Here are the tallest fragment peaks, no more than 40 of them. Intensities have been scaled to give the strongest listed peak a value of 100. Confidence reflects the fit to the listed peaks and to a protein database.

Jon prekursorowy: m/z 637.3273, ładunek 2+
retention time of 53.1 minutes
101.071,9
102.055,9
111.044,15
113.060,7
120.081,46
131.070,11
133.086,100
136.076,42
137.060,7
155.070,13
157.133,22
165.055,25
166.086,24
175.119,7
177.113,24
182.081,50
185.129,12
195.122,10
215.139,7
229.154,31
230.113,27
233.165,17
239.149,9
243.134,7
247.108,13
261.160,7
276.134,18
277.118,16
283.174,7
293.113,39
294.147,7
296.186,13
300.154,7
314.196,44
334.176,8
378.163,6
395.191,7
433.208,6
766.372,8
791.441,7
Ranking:
#1 IFGDGLYITQF | 95%
PTMs: none | Theoretical neutral mass: 1272.6390 Da | Error: +0.8 ppm | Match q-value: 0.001 | Observed mass: 1272.640 Da | Cleavage: one end was not made by the enzyme | Order not fixed by the main ion series: I1-F2, G3-D4, G5-Y7
Ion assignments: 166.09 (y1), 294.15 (y2), 395.19 (y3), 261.16 (b2), 433.21 (b4), 766.37 (b7), 276.13 (y2-H2O), 277.12 (y2-NH3), 378.16 (y3-NH3), 233.17 (a2), 334.18 (int. GLY), 101.07 (immonium Q), 120.08 (immonium F), 136.08 (immonium Y)

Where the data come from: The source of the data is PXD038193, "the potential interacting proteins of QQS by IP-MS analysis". The sample material stems from Arabidopsis thaliana. Anthers at flower stages 12-15 were collected; proteins were immunoprecipitated via the FLAG or GFP tag and analysed by LC-MS/MS on an LTQ instrument. Experimental condition: material: anthers; time: flower stage 12-15; genotype: QQS overexpression (35S:QQS-Flag); extract: anti-FLAG immunoprecipitation. Proteins were digested with trypsin. MS/MS on LTQ, fragmentation by HCD.